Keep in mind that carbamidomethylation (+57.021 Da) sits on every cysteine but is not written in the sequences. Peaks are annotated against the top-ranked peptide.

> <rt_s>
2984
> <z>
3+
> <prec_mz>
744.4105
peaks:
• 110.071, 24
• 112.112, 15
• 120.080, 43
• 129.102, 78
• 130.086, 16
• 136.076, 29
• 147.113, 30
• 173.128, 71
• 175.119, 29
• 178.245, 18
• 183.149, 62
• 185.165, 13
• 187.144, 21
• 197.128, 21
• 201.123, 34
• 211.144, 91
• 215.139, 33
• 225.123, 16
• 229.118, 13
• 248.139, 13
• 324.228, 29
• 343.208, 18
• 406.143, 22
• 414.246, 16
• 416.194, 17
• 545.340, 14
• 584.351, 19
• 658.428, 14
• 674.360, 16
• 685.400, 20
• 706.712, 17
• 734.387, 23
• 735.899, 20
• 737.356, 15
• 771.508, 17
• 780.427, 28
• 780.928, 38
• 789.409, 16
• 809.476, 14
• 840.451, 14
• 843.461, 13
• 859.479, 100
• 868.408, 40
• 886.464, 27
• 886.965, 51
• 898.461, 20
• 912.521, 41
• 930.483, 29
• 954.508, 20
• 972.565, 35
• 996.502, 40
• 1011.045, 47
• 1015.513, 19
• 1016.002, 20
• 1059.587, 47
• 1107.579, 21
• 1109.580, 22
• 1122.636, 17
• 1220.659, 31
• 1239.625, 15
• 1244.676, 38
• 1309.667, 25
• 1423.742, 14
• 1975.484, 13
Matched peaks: 147.11 y(1); 868.41 y(7); 996.50 y(8); 1109.58 y(9); 1309.67 y(11); 840.45 y(14)^2; 954.51 y(16)^2; 1011.05 y(17)^2; 674.36 y(17)^3; 211.14 b(2); 324.23 b(3); 809.48 b(7); 1122.64 b(10); 129.10 y(1)-18; 130.09 y(1)-17; 112.11 a(1); 183.15 a(2); 120.08 imm(F)
Match: [Delta:H(2)C(2)]-IALLDKEIAELKEQETSFK
ID confidence: 55%
Measured neutral mass: 2230.210 Da

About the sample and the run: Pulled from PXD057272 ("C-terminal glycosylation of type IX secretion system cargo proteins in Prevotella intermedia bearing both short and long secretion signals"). organism=Prevotella intermedia ATCC 25611 = DSM 20706. Conditions of this sample: strain: ATCC 25611; medium: brain-heart infusion and tryptic soy broth with hemin, vitamin K and cysteine; time: 24 h growth. The digesting enzyme was trypsin. Acquisition was done on Orbitrap Fusion Lumos.